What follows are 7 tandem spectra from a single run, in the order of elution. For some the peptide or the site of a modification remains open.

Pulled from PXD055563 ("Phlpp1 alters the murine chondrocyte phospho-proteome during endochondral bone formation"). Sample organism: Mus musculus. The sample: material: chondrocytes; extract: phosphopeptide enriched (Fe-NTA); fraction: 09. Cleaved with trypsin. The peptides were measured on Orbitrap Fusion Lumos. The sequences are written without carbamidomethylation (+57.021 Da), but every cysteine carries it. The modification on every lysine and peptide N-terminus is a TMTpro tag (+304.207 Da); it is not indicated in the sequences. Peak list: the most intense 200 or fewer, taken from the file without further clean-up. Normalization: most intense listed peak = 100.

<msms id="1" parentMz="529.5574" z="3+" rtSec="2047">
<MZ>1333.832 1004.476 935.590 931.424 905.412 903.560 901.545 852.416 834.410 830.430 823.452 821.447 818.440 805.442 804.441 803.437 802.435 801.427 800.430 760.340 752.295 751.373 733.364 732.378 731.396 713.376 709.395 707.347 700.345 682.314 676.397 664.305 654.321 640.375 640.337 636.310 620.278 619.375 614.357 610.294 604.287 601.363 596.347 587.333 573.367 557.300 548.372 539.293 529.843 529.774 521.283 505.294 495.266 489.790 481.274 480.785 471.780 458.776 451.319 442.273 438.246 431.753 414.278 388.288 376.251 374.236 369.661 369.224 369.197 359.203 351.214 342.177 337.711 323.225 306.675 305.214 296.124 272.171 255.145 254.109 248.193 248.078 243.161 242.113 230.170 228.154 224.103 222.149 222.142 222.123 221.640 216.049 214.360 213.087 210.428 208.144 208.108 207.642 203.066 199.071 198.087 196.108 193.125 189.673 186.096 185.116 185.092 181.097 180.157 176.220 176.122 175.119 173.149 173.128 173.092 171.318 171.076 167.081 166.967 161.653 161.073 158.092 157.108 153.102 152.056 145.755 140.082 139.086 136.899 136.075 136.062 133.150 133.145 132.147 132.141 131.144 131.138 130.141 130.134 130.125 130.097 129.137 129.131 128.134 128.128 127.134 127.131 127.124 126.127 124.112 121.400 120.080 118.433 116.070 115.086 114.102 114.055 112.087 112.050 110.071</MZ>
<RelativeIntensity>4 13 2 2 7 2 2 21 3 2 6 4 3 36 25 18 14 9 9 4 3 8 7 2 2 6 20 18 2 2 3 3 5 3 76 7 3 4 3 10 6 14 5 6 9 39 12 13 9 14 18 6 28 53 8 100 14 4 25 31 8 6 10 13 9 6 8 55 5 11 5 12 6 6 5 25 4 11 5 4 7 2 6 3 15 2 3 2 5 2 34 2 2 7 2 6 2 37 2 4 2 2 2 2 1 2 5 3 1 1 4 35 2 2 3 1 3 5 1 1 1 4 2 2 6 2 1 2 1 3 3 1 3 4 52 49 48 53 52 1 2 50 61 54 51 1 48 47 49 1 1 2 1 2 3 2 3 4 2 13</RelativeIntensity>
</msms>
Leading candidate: HDT[Phospho]PDTS[Phospho]PPR - 98%
Chemical formula: C54[13C]7H98N16[15N]2O27P2; Mass error: +0.3 ppm
Matched peaks:
* 175.119 = y1
* 272.171 = y2
* 369.224 = y3
* 185.116 = y3++
* 752.295 = y6
* 442.273 = b1
* 221.640 = b1++
* 557.300 = b2
* 369.661 = b3++
* 157.108 = y1-H2O
* 158.092 = y1-NH3
* 255.145 = y2-NH3
* 351.214 = y3-H2O
* 438.246 = y4-H3PO4
* 654.321 = y6-H3PO4
* 751.373 = y7-H3PO4
* 539.293 = b2-H2O
* 640.337 = b3-H3PO4
* 369.197 = b4-H3PO4++
* 852.416 = b5-H3PO4
* 414.278 = a1
* 110.071 = imm. H
* 112.087 = imm. R-NH3
* 305.214 = intact tag
* 126.127 = reporter
* 127.124 = reporter
* 127.131 = reporter
* 127.134 = reporter
* 128.128 = reporter
* 128.134 = reporter
* 129.131 = reporter
* 129.137 = reporter
* 130.134 = reporter
* 130.141 = reporter
* 131.138 = reporter
* 131.144 = reporter
* 132.141 = reporter
* 132.147 = reporter
* 133.145 = reporter
* 133.150 = reporter
* 176.122 = y1 isotope
* 222.142 = b1++ isotope

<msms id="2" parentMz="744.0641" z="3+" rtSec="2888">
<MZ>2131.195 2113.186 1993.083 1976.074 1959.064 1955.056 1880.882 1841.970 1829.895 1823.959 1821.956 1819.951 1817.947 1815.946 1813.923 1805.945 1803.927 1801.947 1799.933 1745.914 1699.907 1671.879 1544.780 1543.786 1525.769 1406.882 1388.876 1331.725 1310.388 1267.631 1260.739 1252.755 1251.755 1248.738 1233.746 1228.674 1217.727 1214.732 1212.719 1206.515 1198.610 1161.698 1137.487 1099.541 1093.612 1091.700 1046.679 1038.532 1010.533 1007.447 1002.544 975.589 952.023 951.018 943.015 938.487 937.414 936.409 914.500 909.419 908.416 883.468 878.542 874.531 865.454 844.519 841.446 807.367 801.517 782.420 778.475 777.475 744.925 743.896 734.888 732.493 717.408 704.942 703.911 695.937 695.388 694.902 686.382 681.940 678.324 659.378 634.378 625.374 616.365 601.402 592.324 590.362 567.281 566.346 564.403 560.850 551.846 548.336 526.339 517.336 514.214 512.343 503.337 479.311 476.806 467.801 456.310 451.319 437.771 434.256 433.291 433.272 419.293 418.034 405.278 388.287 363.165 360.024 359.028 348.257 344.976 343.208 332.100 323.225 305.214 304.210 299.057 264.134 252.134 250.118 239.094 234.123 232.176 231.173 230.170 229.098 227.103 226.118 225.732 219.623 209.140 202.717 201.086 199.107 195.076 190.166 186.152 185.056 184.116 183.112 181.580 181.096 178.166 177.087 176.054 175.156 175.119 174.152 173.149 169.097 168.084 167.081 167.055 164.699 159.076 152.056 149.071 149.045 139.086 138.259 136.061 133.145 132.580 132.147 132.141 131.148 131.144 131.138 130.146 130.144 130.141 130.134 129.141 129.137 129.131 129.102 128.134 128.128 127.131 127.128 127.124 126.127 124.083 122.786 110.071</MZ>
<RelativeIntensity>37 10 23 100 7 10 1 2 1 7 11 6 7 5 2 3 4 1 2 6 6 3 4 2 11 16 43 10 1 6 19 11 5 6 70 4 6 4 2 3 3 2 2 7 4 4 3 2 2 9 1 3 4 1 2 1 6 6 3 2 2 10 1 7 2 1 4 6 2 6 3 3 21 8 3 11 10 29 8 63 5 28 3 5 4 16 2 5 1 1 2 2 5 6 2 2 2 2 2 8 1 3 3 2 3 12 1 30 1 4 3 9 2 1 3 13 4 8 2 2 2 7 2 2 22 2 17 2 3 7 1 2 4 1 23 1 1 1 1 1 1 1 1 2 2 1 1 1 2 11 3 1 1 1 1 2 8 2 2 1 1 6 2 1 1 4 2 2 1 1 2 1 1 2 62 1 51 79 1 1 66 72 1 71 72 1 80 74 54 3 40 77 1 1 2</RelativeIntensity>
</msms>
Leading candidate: QKS[Phospho]VSETSEDK - 90%
Chemical formula: C73[13C]21H160N17[15N]6O35P; Mass error: -0.3 ppm
Matched peaks:
* 451.319 = y1
* 566.346 = y2
* 695.388 = y3
* 782.420 = y4
* 883.468 = y5
* 1099.541 = y7
* 1198.610 = y8
* 433.272 = b1
* 433.291 = b2++
* 548.336 = y2-H2O
* 865.454 = y5-H2O
* 1267.631 = y9-H3PO4
* 467.801 = b3-H3PO4++
* 517.336 = b4-H3PO4++
* 560.850 = b5-H3PO4++
* 625.374 = b6-H3PO4++
* 841.446 = b10-H3PO4++
* 405.278 = a1
* 305.214 = intact tag
* 126.127 = reporter
* 127.124 = reporter
* 127.128 = reporter
* 127.131 = reporter
* 128.128 = reporter
* 128.134 = reporter
* 129.131 = reporter
* 129.137 = reporter
* 129.141 = reporter
* 130.134 = reporter
* 130.141 = reporter
* 130.144 = reporter
* 130.146 = reporter
* 131.138 = reporter
* 131.144 = reporter
* 131.148 = reporter
* 132.141 = reporter
* 132.147 = reporter
* 133.145 = reporter

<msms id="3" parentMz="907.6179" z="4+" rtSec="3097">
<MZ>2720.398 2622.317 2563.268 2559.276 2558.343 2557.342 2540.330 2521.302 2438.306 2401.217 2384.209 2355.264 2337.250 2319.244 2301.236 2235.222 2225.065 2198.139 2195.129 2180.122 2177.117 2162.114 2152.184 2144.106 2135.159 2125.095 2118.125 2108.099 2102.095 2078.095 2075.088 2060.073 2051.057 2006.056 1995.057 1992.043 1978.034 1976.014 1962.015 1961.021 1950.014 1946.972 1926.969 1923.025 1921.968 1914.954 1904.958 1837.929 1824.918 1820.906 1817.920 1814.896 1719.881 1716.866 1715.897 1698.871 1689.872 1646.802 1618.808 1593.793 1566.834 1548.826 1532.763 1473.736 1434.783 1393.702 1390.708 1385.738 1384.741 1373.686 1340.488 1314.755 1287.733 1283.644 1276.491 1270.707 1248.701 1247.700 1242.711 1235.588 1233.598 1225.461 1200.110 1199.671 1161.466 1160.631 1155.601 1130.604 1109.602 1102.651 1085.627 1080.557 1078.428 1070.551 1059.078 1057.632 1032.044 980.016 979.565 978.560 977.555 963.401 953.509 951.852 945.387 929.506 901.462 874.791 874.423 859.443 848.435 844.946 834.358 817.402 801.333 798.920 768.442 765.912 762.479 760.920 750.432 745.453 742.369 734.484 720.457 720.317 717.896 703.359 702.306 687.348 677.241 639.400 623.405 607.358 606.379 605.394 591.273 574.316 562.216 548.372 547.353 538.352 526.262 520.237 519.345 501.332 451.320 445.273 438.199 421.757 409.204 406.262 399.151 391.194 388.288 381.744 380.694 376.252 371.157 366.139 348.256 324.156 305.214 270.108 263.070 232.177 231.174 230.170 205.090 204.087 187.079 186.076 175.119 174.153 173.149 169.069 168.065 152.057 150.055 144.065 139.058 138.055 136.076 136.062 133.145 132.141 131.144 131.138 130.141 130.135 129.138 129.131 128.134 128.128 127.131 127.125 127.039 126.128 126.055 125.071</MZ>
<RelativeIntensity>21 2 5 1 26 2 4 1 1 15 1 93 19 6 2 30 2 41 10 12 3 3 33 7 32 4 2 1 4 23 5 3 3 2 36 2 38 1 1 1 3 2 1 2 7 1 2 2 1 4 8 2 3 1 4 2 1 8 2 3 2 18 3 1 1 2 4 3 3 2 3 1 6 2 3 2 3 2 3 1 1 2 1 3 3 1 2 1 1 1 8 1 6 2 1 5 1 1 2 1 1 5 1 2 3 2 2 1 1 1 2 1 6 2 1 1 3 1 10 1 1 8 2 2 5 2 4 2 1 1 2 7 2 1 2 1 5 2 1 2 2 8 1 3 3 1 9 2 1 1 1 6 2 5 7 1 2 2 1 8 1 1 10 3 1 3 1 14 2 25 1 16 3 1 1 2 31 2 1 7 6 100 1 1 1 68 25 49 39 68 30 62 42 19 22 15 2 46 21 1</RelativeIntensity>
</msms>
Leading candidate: AS[Phospho]EEGGGQKNPGDEY[Phospho]DM[Oxidation]DENEAESER - 90%
Chemical formula: C127[13C]14H219N35[15N]4O66P2S; Mass error: -2.8 ppm
Matched peaks:
* 175.119 = y1
* 391.194 = y3
* 520.237 = y4
* 591.273 = y5
* 720.317 = y6
* 834.358 = y7
* 963.401 = y8
* 1078.428 = y9
* 1225.461 = y10
* 1340.488 = y11
* 376.252 = b1
* 801.333 = b4
* 1532.763 = b9
* 1646.802 = b10
* 702.306 = y6-H2O
* 945.387 = y8-H2O
* 1161.466 = y10-CH4SO
* 1276.491 = y11-CH4SO
* 445.273 = b2-H3PO4
* 574.316 = b3-H3PO4
* 703.359 = b4-H3PO4
* 817.402 = b6-H3PO4
* 874.423 = b7-H3PO4
* 1434.783 = b9-H3PO4
* 717.896 = b9-H3PO4++
* 1548.826 = b10-H3PO4
* 1817.920 = b13-H3PO4
* 1946.972 = b14-H3PO4
* 348.256 = a1
* 1618.808 = a10
* 136.076 = imm. Y
* 305.214 = intact tag
* 126.128 = reporter
* 127.125 = reporter
* 127.131 = reporter
* 128.128 = reporter
* 128.134 = reporter
* 129.131 = reporter
* 129.138 = reporter
* 130.135 = reporter
* 130.141 = reporter
* 131.138 = reporter
* 131.144 = reporter
* 132.141 = reporter
* 133.145 = reporter

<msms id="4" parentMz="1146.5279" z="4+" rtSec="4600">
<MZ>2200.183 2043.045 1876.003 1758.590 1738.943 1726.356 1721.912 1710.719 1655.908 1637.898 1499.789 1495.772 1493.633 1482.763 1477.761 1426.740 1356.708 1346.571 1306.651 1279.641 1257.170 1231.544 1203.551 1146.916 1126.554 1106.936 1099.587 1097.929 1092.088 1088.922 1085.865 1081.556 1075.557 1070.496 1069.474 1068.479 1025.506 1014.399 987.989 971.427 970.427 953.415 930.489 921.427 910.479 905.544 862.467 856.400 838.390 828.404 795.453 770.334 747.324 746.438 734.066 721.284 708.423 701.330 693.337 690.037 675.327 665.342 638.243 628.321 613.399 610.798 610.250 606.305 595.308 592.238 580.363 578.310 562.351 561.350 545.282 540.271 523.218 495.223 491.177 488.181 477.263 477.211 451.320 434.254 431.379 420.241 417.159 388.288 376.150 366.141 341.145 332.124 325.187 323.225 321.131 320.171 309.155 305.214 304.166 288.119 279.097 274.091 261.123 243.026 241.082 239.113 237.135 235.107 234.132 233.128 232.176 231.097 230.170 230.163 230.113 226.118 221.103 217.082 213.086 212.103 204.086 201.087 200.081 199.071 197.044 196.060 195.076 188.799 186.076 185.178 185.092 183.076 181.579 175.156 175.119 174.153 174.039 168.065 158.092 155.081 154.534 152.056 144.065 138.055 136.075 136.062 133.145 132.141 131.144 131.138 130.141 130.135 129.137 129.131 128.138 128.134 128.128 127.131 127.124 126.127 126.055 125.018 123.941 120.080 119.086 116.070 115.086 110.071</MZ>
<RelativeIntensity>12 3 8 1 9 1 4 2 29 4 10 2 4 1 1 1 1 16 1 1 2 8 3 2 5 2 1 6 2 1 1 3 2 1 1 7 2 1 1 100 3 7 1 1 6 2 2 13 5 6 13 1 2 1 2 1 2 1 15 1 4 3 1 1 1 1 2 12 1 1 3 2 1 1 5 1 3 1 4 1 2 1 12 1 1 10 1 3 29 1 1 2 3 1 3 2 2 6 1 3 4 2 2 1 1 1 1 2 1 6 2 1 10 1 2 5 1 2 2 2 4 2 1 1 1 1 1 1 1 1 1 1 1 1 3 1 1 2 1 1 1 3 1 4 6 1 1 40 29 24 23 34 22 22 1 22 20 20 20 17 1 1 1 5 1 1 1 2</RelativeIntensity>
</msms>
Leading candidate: DGESYDPYDFSEAETQM[Oxidation]PQVHT[Phospho]PKTDDSQEK - 98%
Chemical formula: C175[13C]21H296N41[15N]6O74PS; Mass error: -0.1 ppm
Matched peaks:
* 451.320 = y1
* 580.363 = y2
* 708.423 = y3
* 795.453 = y4
* 910.479 = y5
* 1025.506 = y6
* 1126.554 = y7
* 1655.908 = y9
* 420.241 = b1
* 477.263 = b2
* 606.305 = b3
* 693.337 = b4
* 856.400 = b5
* 971.427 = b6
* 1068.479 = b7
* 1231.544 = b8
* 1346.571 = b9
* 1493.633 = b10
* 562.351 = y2-H2O
* 1637.898 = y9-H2O
* 1738.943 = y10-H3PO4
* 1876.003 = y11-H3PO4
* 2200.183 = y14-H3PO4
* 675.327 = b4-H2O
* 838.390 = b5-H2O
* 953.415 = b6-H2O
* 578.310 = a3
* 665.342 = a4
* 828.404 = a5
* 1203.551 = a8
* 183.076 = int(EA-H2O)
* 185.092 = int(DP-CO)
* 199.071 = int(ES-H2O)
* 201.087 = int(EA)
* 212.103 = int(TQ-H2O)
* 213.086 = int(DP)
* 217.082 = int(ES)
* 226.118 = int(PQ)
* 230.113 = int(TQ)
* 231.097 = int(ET)
* 233.128 = int(PY-CO)
* 235.107 = int(FS)
* 237.135 = int(VH)
* 261.123 = int(PY)
* 279.097 = int(YD)
* 288.119 = int(SEA)
* 325.187 = int(PQV)
* 376.150 = int(YDP)
* 417.159 = int(SEAE)
* 491.177 = int(DPYD)
* 523.218 = int(PYDF)
* 610.250 = int(PYDFS)
* 746.438 = int(PKTD)
* 110.071 = imm. H
* 120.080 = imm. F
* 136.075 = imm. Y
* 305.214 = intact tag
* 126.127 = reporter
* 127.124 = reporter
* 127.131 = reporter
* 128.128 = reporter
* 128.134 = reporter
* 128.138 = reporter
* 129.131 = reporter
* 129.137 = reporter
* 130.135 = reporter
* 130.141 = reporter
* 131.138 = reporter
* 131.144 = reporter
* 132.141 = reporter
* 133.145 = reporter
* 234.132 = int(PY-CO) isotope
* 1069.474 = b7 isotope

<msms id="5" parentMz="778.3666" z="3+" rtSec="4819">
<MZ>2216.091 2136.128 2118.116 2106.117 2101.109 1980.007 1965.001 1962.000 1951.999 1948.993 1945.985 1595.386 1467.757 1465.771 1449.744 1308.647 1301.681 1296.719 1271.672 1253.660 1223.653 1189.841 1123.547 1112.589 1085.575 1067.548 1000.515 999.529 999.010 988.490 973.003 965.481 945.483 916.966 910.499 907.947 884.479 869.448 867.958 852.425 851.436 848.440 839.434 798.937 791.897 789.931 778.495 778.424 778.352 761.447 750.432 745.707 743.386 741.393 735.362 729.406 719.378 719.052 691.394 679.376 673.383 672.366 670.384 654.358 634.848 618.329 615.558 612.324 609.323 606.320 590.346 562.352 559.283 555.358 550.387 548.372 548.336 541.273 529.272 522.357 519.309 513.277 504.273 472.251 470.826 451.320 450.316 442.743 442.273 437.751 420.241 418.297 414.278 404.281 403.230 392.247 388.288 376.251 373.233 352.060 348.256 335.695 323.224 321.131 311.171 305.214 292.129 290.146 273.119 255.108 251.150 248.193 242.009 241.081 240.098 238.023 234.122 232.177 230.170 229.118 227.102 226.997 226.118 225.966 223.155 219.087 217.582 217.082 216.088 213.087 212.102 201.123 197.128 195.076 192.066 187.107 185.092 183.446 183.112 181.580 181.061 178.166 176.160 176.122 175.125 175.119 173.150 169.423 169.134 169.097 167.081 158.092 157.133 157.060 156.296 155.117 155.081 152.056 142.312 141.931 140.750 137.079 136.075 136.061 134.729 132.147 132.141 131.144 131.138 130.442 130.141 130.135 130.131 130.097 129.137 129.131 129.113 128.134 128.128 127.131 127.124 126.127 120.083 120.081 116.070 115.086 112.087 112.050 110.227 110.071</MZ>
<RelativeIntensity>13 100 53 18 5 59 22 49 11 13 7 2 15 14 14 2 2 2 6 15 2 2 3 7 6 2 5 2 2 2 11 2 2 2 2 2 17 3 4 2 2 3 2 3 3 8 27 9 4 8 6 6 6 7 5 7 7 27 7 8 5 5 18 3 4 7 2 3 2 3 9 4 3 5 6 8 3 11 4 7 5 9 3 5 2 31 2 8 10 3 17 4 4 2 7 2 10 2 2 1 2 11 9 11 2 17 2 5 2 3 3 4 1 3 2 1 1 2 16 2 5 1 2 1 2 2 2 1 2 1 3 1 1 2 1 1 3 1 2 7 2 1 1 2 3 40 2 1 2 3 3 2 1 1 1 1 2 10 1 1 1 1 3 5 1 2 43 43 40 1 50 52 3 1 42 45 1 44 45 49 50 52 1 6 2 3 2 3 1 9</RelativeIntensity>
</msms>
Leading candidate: HLDVDLDRQS[Phospho]LSS[Phospho]IDR - 85%; alternatively HLDVDLDRQS[Phospho]LS[Phospho]SIDR - 10%
The fragments leave the site open.
Chemical formula: C85[13C]7H156N26[15N]2O38P2; Mass error: -0.3 ppm
Matched peaks (first sequence):
* 175.119 = y1
* 290.146 = y2
* 403.230 = y3
* 442.273 = b1
* 555.358 = b2
* 670.384 = b3
* 335.695 = b3++
* 884.479 = b5
* 442.743 = b5++
* 1112.589 = b7
* 634.848 = b8++
* 158.092 = y1-NH3
* 273.119 = y2-NH3
* 472.251 = y4-H3PO4
* 559.283 = y5-H3PO4
* 672.366 = y6-H3PO4
* 1465.771 = b10-H3PO4
* 789.931 = b11-H3PO4++
* 1945.985 = b14-H3PO4
* 414.278 = a1
* 745.707 = prec-H3PO4+++
* 513.277 = int(LDRQ)
* 110.071 = imm. H
* 112.087 = imm. R-NH3
* 129.113 = imm. R
* 305.214 = intact tag
* 126.127 = reporter
* 127.124 = reporter
* 127.131 = reporter
* 128.128 = reporter
* 128.134 = reporter
* 129.131 = reporter
* 129.137 = reporter
* 130.131 = reporter
* 130.135 = reporter
* 130.141 = reporter
* 131.138 = reporter
* 131.144 = reporter
* 132.141 = reporter
* 132.147 = reporter
* 176.122 = y1 isotope

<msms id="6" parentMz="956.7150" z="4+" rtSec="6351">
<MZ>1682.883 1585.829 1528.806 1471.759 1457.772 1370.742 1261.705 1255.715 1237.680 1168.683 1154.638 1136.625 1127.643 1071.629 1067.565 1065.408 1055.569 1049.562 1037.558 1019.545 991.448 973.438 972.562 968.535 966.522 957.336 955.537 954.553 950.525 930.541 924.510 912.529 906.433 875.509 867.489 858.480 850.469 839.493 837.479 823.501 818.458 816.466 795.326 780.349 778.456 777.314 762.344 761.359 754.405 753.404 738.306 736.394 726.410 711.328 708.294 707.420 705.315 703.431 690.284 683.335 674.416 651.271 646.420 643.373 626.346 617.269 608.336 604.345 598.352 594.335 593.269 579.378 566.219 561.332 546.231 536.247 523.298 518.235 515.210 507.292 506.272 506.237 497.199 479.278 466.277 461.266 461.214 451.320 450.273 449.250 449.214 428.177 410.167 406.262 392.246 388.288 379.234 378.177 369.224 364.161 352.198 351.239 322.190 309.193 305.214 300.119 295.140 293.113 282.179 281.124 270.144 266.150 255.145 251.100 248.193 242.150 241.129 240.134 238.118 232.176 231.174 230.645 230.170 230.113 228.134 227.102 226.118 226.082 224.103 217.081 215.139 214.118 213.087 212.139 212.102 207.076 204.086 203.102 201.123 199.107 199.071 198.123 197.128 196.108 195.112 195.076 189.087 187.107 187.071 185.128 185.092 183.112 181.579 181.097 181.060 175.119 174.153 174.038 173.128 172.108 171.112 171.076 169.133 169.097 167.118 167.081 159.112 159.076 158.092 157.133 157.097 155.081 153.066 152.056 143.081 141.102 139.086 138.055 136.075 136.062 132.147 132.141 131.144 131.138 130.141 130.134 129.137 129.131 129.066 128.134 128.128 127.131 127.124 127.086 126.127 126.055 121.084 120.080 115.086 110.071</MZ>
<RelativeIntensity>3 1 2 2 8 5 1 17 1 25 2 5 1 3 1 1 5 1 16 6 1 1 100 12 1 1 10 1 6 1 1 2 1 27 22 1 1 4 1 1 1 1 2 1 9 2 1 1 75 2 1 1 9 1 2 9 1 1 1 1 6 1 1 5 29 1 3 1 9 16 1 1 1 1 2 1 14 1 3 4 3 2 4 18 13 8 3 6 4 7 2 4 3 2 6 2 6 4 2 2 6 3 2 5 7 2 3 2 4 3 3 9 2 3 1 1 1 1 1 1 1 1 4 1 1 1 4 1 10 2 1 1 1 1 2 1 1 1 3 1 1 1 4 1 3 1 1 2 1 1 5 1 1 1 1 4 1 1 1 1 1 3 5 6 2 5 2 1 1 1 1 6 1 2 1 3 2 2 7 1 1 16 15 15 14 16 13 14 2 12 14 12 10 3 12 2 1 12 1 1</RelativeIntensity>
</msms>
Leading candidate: SSFQITSVTTDYEGPGS[Phospho]PGASDSPVPPALAGPPPR - 85%; alternatively SSFQITSVTTDY[Phospho]EGPGSPGASDSPVPPALAGPPPR - 5%
The fragments leave the site open.
Chemical formula: C159[13C]7H257N40[15N]2O59P; Mass error: -0.1 ppm
Matched peaks (first sequence):
* 175.119 = y1
* 369.224 = y3
* 466.277 = y4
* 523.298 = y5
* 594.335 = y6
* 707.420 = y7
* 778.456 = y8
* 875.509 = y9
* 972.562 = y10
* 1071.629 = y11
* 1168.683 = y12
* 1255.715 = y13
* 1370.742 = y14
* 1457.772 = y15
* 1528.806 = y16
* 1585.829 = y17
* 1682.883 = y18
* 392.246 = b1
* 479.278 = b2
* 626.346 = b3
* 754.405 = b4
* 867.489 = b5
* 968.535 = b6
* 1055.569 = b7
* 1154.638 = b8
* 1471.759 = b11
* 158.092 = y1-NH3
* 255.145 = y2-NH3
* 352.198 = y3-NH3
* 449.250 = y4-NH3
* 506.272 = y5-NH3
* 858.480 = y9-NH3
* 461.266 = b2-H2O
* 608.336 = b3-H2O
* 736.394 = b4-H2O
* 850.469 = b5-NH3
* 950.525 = b6-H2O
* 1037.558 = b7-H2O
* 1136.625 = b8-H2O
* 1237.680 = b9-H2O
* 598.352 = a3
* 726.410 = a4
* 839.493 = a5
* 127.086 = int(GP-CO)
* 129.066 = int(GA)
* 141.102 = int(PA-CO)
* 155.081 = int(GP)
* 157.097 = int(SP-CO)
* 157.133 = int(AL-CO)
* 159.076 = int(AS)
* 159.112 = int(SV-CO)
* 167.081 = int(SP-H2O)
* 167.118 = int(PP-CO)
* 169.097 = int(PA)
* 169.133 = int(PV-CO)
* 171.076 = int(TS-H2O)
* 173.128 = int(VT-CO)
* 183.112 = int(VT-H2O)
* 185.092 = int(SP)
* 185.128 = int(AL)
* 187.071 = int(EG)
* 187.107 = int(SV)
* 189.087 = int(TS)
* 195.112 = int(PP)
* 197.128 = int(PV)
* 199.071 = int(TD-H2O)
* 201.123 = int(VT)
* 203.102 = int(TT)
* 212.102 = int(GPG)
* 215.139 = int(IT)
* 217.081 = int(TD)
* 226.118 = int(PGA)
* 242.150 = int(QI)
* 266.150 = int(PPA)
* 282.179 = int(PAL)
* 293.113 = int(YE)
* 300.119 = int(DSP)
* 379.234 = int(PPAL)
* 428.177 = int(PGASD)
* 450.273 = int(PPALA)
* 507.292 = int(PPALAG)
* 515.210 = int(PGASDS)
* 120.080 = imm. F
* 136.075 = imm. Y
* 305.214 = intact tag
* 126.127 = reporter
* 127.124 = reporter
* 127.131 = reporter
* 128.128 = reporter
* 128.134 = reporter
* 129.131 = reporter
* 129.137 = reporter
* 130.134 = reporter
* 130.141 = reporter
* 131.138 = reporter
* 131.144 = reporter
* 132.141 = reporter
* 132.147 = reporter
* 121.084 = imm. F isotope

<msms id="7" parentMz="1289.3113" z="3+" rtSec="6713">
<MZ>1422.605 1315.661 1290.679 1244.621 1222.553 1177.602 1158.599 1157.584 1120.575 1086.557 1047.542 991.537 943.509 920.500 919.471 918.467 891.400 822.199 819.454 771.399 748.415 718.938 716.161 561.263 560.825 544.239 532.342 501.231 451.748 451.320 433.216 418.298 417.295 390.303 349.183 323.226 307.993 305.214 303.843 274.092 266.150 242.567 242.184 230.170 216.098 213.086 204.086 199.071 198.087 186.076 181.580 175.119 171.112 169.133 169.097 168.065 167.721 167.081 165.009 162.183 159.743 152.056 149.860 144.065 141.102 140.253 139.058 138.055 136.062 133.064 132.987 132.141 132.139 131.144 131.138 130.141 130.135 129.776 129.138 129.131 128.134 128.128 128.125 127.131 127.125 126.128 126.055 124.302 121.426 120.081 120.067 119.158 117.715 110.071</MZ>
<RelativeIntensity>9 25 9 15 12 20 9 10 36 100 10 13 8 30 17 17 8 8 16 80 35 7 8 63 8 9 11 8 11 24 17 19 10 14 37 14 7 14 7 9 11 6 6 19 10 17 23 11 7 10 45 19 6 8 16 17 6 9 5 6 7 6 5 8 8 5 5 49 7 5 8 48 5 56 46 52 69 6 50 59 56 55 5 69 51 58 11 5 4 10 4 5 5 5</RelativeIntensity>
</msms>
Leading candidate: LNTDATAEGLNTVAPVS[Phospho]PSQSLASAPAFPIPDSSR - 50%; alternatively LNTDATAEGLNT[Phospho]VAPVSPSQSLASAPAFPIPDSSR - 20%; alternatively LNTDATAEGLNTVAPVSPSQS[Phospho]LASAPAFPIPDSSR - 15%; alternatively LNTDATAEGLNTVAPVSPS[Phospho]QSLASAPAFPIPDSSR - 15%
The fragments leave the site open.
Matched peaks (first sequence):
* 175.119 = y1
* 349.183 = y3
* 561.263 = y5
* 771.399 = y7
* 918.467 = y8
* 1086.557 = y10
* 1157.584 = y11
* 1244.621 = y12
* 1315.661 = y13
* 418.298 = b1
* 532.342 = b2
* 748.415 = b4
* 819.454 = b5
* 920.500 = b6
* 991.537 = b7
* 1120.575 = b8
* 1177.602 = b9
* 544.239 = y5-NH3
* 390.303 = a1
* 141.102 = int(AP-CO)
* 169.097 = int(AP)
* 171.112 = int(GL)
* 198.087 = int(NT-H2O)
* 213.086 = int(PD)
* 216.098 = int(NT)
* 120.081 = imm. F
* 305.214 = intact tag
* 126.128 = reporter
* 127.125 = reporter
* 127.131 = reporter
* 128.125 = reporter
* 128.128 = reporter
* 128.134 = reporter
* 129.131 = reporter
* 129.138 = reporter
* 130.135 = reporter
* 130.141 = reporter
* 131.138 = reporter
* 131.144 = reporter
* 132.139 = reporter
* 132.141 = reporter
* 919.471 = y8 isotope